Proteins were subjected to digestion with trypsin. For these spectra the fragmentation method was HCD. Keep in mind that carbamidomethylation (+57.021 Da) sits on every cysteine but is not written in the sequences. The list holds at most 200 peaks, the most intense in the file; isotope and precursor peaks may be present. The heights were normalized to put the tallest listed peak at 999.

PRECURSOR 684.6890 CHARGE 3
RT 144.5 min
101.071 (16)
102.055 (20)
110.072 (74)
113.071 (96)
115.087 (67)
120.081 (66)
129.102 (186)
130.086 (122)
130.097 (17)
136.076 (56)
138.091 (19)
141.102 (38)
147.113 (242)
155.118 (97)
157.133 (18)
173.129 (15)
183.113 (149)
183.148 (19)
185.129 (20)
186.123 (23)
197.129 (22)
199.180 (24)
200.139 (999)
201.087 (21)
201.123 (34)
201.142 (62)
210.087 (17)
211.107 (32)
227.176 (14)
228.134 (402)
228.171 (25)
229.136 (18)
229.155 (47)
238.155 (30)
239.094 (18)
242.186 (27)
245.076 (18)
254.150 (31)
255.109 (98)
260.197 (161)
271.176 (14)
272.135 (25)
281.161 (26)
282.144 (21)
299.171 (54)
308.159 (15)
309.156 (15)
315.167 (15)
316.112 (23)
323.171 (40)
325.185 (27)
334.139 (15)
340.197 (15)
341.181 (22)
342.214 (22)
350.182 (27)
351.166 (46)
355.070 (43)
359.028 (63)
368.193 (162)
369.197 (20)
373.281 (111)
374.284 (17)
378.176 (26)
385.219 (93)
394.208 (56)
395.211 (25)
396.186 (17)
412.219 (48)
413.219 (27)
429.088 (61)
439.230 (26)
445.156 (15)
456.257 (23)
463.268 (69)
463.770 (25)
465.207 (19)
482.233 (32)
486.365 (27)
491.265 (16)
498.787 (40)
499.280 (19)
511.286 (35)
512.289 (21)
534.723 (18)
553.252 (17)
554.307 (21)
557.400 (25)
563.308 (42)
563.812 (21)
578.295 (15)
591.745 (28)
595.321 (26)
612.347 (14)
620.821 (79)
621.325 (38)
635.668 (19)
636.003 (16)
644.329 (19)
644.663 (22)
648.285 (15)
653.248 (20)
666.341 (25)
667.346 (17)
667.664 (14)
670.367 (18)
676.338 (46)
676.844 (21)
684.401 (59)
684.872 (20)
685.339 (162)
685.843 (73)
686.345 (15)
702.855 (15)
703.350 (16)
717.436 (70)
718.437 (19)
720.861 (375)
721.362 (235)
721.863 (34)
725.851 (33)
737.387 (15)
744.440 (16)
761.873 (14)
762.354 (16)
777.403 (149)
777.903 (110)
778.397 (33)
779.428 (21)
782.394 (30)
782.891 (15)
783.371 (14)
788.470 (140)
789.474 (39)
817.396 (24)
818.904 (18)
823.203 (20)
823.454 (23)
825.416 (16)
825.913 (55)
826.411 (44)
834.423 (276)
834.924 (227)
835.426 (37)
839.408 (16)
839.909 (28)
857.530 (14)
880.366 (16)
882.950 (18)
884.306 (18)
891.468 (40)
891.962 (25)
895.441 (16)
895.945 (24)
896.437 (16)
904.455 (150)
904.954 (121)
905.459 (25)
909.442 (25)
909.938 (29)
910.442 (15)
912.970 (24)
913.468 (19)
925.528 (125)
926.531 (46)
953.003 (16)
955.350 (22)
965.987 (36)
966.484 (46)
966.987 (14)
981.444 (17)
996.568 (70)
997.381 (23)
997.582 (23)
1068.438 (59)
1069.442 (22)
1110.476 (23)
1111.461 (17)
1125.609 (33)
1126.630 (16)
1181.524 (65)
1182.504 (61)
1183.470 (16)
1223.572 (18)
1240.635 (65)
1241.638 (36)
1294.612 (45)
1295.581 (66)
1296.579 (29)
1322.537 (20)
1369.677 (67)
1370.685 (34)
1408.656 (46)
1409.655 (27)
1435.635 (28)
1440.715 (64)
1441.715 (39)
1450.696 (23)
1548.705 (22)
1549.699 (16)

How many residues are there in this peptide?
18 amino acid residues.

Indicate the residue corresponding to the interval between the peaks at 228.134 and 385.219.
Observed difference: 157.085. Matching residue: arginine (R) with citrullination. Residue mass: 157.085.

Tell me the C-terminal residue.
Residue: lysine (K).

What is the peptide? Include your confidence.
NLR[+0.9840]NLAEDEAHACAILIK (probable)

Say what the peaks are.
102.055 E immonium; 110.072 H immonium; 129.102 y1-H2O; 130.086 y1-NH3; 147.113 y1; 157.133 internal LA-CO; 185.129 internal LA; 199.180 internal IL-CO; 200.139 a2; 201.087 internal AE; 201.142 a2 M+1; 211.107 b2-NH3; 227.176 internal IL; 228.134 b2; 229.136 b2 M+1; 242.186 y2-H2O; 245.076 internal ED; 260.197 y2; 271.176 internal LR[+0.9840]; 272.135 internal R[+0.9840]N; 299.171 internal NLA; 316.112 internal AED; 368.193 b3-NH3; 369.197 b3-NH3 M+1; 373.281 y3; 374.284 y3 M+1; 385.219 b3; 445.156 internal AEDE; 456.257 internal R[+0.9840]NLA; 463.268 y8(2+); 463.770 y8(2+) M+1; 482.233 b4-NH3; 486.365 y4; 498.787 y9(2+); 554.307 y10-H2O(2+); 557.400 y5; 563.308 y10(2+); 563.812 y10(2+) M+1; 595.321 b5-NH3; 612.347 b5; 620.821 y11(2+); 621.325 y11(2+) M+1; 676.338 y12-H2O(2+); 676.844 y12-H2O(2+) M+1; 717.436 y6; 718.437 y6 M+1; 720.861 y13(2+); 721.362 y13(2+) M+1; 721.863 y13(2+) M+2; 777.403 y14(2+); 777.903 y14(2+) M+1; 788.470 y7; 789.474 y7 M+1; 825.416 y15-H2O(2+); 825.913 y15-NH3(2+); 826.411 y15-NH3(2+) M+1; 834.423 y15(2+); 834.924 y15(2+) M+1; 835.426 y15(2+) M+2; 904.455 y16-NH3(2+); 904.954 y16-NH3(2+) M+1; 905.459 y16-NH3(2+) M+2; 909.442 b8-H2O; 910.442 b8-H2O M+1; 912.970 y16(2+); 913.468 y16(2+) M+1; 925.528 y8; 926.531 y8 M+1; 996.568 y9; 1125.609 y10; 1240.635 y11; 1241.638 y11 M+1; 1369.677 y12; 1370.685 y12 M+1; 1440.715 y13; 1441.715 y13 M+1

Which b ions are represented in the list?
b2, b3 and b5.